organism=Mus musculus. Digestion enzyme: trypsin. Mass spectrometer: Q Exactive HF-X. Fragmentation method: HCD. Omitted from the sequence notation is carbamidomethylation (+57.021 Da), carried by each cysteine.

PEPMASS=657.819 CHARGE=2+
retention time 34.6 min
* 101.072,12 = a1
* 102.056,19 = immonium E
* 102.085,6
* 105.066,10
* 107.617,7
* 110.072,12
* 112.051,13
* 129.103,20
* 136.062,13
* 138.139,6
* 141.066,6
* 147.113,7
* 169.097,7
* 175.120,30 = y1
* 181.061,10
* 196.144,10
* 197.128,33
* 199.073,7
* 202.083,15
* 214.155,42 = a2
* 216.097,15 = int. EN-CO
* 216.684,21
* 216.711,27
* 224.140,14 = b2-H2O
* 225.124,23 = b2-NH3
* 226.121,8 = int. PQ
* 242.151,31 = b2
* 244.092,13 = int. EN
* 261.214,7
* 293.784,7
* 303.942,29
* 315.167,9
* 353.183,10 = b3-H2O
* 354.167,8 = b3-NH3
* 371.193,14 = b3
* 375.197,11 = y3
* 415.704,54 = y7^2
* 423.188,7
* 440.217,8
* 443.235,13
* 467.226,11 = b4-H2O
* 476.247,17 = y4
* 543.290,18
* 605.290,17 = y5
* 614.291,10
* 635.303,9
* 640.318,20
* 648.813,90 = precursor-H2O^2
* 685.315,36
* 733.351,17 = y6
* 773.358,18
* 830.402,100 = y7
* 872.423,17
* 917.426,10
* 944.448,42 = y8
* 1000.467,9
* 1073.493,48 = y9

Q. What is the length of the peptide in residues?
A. Number of residues: 11.

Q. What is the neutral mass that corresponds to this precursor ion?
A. 1313.623 Da, calculated as (m/z − 1.00728) × 2.

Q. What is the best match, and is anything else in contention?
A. QLENPQETAER
Assignment confidence: 0.99
Other contenders: none

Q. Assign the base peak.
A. m/z 830.402, ion y7, the last 7 residues (PQETAER), charge 1+.

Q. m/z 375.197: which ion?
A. The peak at m/z 375.197 is assigned to y3, which represents the last 3 residues (AER), charge 1+.